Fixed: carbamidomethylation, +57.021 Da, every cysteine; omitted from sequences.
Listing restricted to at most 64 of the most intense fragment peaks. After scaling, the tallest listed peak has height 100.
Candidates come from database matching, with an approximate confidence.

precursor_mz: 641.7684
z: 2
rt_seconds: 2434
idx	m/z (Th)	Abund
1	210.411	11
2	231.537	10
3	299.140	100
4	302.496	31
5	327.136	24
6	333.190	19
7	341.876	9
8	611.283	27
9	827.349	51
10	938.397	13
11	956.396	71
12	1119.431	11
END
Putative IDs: {"YYETDYDTGR": 0.85, "other": 0.15}
Molecular formula: C56H75N13O22 | Precursor mass error: +5.7 ppm | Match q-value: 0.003 | Organism: Homo sapiens | Neutral mass: 1281.522 Da
Labelled peaks:
299.140: a2+
327.136: b2+
333.190: y3+
611.283: y5+
827.349: y7+
938.397: y8-H2O+
956.396: y8+

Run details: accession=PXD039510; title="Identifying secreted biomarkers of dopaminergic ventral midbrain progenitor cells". Derived from Homo sapiens. Conditions of this sample: method: label-free LC-MS/MS, Q Exactive HF-X. The peptides result from digestion with trypsin. Tandem mass spectra were obtained by HCD.